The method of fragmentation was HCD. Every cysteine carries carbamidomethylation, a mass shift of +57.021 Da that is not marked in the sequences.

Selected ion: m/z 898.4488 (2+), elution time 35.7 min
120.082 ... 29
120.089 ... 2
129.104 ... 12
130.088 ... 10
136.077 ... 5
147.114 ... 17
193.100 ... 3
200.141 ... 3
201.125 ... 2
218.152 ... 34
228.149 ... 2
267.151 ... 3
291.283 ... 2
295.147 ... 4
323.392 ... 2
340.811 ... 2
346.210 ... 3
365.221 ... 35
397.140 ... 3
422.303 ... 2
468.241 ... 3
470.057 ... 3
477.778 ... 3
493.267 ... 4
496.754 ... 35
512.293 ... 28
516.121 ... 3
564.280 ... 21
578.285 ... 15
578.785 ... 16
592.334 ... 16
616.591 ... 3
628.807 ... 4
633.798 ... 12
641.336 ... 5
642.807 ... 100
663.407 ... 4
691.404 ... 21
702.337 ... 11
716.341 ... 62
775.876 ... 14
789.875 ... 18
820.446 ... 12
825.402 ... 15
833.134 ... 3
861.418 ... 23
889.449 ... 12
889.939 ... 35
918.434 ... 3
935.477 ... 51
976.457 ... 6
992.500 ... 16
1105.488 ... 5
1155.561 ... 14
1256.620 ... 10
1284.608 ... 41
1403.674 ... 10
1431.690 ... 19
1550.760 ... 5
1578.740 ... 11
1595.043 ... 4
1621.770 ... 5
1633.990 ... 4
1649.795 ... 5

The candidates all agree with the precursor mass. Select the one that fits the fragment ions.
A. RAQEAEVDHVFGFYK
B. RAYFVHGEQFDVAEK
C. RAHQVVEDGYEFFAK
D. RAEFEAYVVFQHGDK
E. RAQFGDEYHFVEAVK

Result: C, RAHQVVEDGYEFFAK. b and y ions matched to peaks: 4 for A, 4 for B, 27 for C, 4 for D and 5 for E.

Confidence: confident, 99%
Peak identities: 120.082 is imm(F), 129.104 is y1-H2O, 130.088 is y1-NH3, 136.077 is imm(Y), 147.114 is y1, 200.141 is y2-H2O, 201.125 is y2-NH3, 218.152 is y2, 228.149 is b2, 267.151 is internal FF-CO, 295.147 is internal FF, 365.221 is y3, 468.241 is b8(2+), 493.267 is b4, 496.754 is b9(2+), 512.293 is y4, 578.285 is b10(2+), 578.785 is b10(2+) M+1, 592.334 is b5, 633.798 is b11-H2O(2+), 641.336 is y5, 642.807 is b11(2+), 663.407 is a6, 691.404 is b6, 716.341 is b12(2+), 775.876 is y13-H2O(2+), 789.875 is b13(2+), 820.446 is b7, 825.402 is b14(2+), 861.418 is y7, 889.449 is precursor-H2O(2+), 889.939 is precursor-NH3(2+), 935.477 is b8, 976.457 is y8, 992.500 is b9, 1105.488 is y9, 1155.561 is b10, 1256.620 is a11, 1284.608 is b11, 1403.674 is a12, 1431.690 is b12, 1550.760 is y13-H2O, 1578.740 is b13, 1621.770 is y14-H2O, 1649.795 is b14